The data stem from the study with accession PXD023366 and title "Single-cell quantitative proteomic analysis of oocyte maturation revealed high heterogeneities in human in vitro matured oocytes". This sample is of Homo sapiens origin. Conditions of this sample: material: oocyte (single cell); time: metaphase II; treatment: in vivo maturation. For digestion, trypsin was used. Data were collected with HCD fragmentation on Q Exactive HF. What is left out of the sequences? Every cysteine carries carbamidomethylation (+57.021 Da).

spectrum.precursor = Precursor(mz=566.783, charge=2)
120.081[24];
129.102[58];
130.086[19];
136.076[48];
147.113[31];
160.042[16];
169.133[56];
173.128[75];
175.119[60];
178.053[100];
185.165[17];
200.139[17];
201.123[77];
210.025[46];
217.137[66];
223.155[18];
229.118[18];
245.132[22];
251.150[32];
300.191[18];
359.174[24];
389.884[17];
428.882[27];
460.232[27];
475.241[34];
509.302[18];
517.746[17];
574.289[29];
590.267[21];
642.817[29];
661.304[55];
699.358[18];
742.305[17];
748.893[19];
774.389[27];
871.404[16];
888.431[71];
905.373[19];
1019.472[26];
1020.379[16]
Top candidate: IMNLADYHR
Probability correct: 99%
Modifications: none | Chemical formula: C49H77N15O14S | Calculated monoisotopic mass: 1131.5495 Da | Bond coverage: 7 of 8 | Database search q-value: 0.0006 | Protein: KH domain-containing protein 3 (KHDC3L, Q587J8) | Position in protein: 103-111 | Observed mass: 1131.551 Da
Identified fragments: 136.076 -> imm. Y | 175.119 -> y1 | 217.137 -> a2 | 245.132 -> b2 | 359.174 -> b3 | 475.241 -> y3 | 590.267 -> y4 | 661.304 -> y5 | 774.389 -> y6 | 871.404 -> y7-NH3 | 888.431 -> y7 | 1019.472 -> y8